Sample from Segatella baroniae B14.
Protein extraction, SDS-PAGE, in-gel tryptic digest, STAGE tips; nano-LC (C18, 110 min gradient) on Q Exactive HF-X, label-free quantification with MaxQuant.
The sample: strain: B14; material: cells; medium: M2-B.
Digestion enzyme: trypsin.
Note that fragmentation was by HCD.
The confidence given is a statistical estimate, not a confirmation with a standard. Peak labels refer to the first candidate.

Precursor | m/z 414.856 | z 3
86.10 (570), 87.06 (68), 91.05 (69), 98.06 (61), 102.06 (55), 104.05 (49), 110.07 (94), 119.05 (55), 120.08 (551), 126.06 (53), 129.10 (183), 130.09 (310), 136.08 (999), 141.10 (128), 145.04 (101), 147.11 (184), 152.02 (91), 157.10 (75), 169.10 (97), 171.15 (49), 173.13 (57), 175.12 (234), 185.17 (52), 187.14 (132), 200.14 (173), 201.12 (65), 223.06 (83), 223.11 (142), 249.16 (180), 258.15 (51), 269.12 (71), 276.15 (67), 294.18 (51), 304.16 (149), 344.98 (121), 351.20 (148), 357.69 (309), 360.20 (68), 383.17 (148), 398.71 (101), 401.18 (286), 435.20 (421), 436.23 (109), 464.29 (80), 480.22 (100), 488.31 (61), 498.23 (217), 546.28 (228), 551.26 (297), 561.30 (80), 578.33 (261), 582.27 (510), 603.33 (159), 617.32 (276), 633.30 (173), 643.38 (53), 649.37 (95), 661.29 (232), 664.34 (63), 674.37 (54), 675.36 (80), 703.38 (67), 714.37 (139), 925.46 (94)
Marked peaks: y(1)+ = 175.12 | y(2)+ = 304.16 | y(3)+ = 435.20 | y(4)+ = 582.27 | b(3)+ = 401.18 | b(4)+ = 498.23 | b(5)+ = 661.29 | b(2)-NH3+ = 269.12 | b(3)-H2O+ = 383.17 | b(4)-H2O+ = 480.22 | a(1)+ = 102.06 | a(5)+ = 633.30 | M immonium = 104.05 | F immonium = 120.08 | Y immonium = 136.08
Possible identities:
#1 ERDPYFMER	confident, 99%
Chemical formula: C54H79N15O17S; Share of listed intensity explained: 40%; Backbone bonds with an ion: 6 of 8; From protein: Beta-galactosidase (PBR_0287, D8DV08); Organism: Segatella baroniae